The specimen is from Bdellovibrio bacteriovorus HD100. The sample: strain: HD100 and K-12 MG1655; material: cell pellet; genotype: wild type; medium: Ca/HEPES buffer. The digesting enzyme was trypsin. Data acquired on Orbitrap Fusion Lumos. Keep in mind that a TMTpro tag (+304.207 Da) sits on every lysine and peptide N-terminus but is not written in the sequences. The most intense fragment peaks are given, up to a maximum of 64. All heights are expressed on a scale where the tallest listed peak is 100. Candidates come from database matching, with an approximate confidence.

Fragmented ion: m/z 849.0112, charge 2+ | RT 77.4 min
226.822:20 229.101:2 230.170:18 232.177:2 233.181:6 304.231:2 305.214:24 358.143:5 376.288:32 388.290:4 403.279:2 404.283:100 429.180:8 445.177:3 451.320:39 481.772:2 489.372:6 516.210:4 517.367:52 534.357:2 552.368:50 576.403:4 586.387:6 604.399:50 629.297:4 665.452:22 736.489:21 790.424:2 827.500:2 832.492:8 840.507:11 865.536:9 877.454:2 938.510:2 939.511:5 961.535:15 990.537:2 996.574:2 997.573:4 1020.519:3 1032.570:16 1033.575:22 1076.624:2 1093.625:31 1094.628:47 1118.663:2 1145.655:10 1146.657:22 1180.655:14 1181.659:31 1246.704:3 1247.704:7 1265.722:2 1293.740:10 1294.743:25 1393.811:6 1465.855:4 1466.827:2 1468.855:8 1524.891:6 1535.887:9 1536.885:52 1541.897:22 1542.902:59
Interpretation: VISPMEAITK [99%]
Molecular formula: C64[13C]14H135N13[15N]4O21S | Monoisotopic mass: 1696.0090 Da | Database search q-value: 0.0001 | Protein match: Band 7 protein (Bd2304, Q6MKS9) | Species: Bdellovibrio bacteriovorus | Measured neutral mass: 1696.008 Da | Order not shown by the fragments: none
Peak identities:
mz,ion
404.283,b1
517.367,b2
552.368,y2
604.399,b3
451.320,y1
376.288,a1
1093.625,y7
305.214,cleaved tag
665.452,y3
736.489,y4
1032.570,b7
961.535,b6
1180.655,y8
840.507,precursor-NH3²⁺
1145.655,b8
1293.740,y9
865.536,y5
429.180,PMEA internal
832.492,b5
489.372,a2
586.387,b3-H2O
358.143,PME internal
576.403,a3
1246.704,b9
445.177,SPME internal
996.574,y6
534.357,y2-H2O
229.101,PM internal